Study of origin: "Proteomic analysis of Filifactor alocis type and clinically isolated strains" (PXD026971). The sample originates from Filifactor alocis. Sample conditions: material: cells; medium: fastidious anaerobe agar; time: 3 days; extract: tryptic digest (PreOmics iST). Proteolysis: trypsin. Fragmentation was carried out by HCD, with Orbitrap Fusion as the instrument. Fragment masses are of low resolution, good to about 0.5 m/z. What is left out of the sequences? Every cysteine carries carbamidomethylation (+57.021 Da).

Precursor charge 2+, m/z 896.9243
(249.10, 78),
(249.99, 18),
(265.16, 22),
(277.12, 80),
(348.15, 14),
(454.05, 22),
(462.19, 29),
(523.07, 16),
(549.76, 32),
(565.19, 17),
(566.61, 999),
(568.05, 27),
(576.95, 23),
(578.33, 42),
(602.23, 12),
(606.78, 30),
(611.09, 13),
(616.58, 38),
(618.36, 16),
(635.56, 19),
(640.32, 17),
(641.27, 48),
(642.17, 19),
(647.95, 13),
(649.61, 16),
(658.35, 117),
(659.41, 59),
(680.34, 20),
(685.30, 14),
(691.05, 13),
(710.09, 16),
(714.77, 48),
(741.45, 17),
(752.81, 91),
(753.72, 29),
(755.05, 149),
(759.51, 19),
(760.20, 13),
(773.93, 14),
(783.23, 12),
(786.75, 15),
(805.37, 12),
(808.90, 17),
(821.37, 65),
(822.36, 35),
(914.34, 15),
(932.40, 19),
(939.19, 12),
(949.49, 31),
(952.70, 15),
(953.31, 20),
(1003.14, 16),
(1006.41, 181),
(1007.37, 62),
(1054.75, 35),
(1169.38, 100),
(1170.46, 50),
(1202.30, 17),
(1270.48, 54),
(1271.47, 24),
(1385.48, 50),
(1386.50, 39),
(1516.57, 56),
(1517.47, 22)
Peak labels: 249.10: a2, 277.12: b2, 462.19: y4, 641.27: y6-NH3, 642.17: y6-NH3 isotope, 658.35: y6, 659.41: y6 isotope, 821.37: y7, 822.36: y7 isotope, 949.49: y8, 1006.41: y9, 1007.37: y9 isotope, 1169.38: y10, 1170.46: y10 isotope, 1270.48: y11, 1271.47: y11 isotope, 1385.48: y12, 1386.50: y12 isotope, 1516.57: y13, 1517.47: y13 isotope
Putative IDs:
* YLMDTYGQYPVGMVR: 99%
Chemical formula: C81H121N19O23S2 | Monoisotopic mass: 1791.8324 Da | Precursor mass error: +0.9 ppm | Share of listed intensity explained: 37% | Bonds covered: 9 of 14 | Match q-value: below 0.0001 | From protein: Acetylornithine aminotransferase (argD, D6GTY0) | Protein's organism: Filifactor alocis | Neutral mass: 1791.834 Da